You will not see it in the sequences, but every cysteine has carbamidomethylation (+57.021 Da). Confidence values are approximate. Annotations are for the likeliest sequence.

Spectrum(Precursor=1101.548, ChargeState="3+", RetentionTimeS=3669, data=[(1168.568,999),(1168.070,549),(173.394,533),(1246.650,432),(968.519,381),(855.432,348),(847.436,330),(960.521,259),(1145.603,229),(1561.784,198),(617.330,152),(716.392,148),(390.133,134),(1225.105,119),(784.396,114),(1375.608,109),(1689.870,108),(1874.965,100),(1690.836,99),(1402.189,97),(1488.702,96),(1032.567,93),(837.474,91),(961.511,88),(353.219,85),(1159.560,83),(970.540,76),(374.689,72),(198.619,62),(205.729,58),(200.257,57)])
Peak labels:
y23 2+ isotope	1168.57
y23 2+	1168.07
y11	1246.65
b9	968.52
b8	855.43
y7	847.44
y8	960.52
y10	1145.60
y14	1561.78
y5	617.33
y6	716.39
b3	390.13
b7	784.40
y16	1689.87
internal PALA	353.22
y23-NH3 2+	1159.56
Leading candidate: EMELPALAIPEAYGGAGADSITNAIMVEELAR
Match probability: 90%
Modifications: none
Calculated mass: 3301.6210 Da
Share of listed intensity explained: 72%
Bonds covered: 12 of 31
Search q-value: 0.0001
Source protein: Acyl-CoA dehydrogenase (acdA3, A0A0D8FWK1)
Protein positions: 68-99
Protein's organism: Ferrimicrobium acidiphilum

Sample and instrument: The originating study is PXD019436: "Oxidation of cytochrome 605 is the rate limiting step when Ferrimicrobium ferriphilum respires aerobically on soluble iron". This one is from Ferrimicrobium acidiphilum DSM 19497. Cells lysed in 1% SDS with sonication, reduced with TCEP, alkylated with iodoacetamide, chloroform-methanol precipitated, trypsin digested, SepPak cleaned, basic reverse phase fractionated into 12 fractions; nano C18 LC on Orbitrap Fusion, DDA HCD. Sample conditions: run type: fraction series; strain: DSM 19497; material: cells; fraction: basic reverse phase fraction 12. The protease here was trypsin. Peptides were fragmented with HCD and the spectra were recorded on Orbitrap Fusion.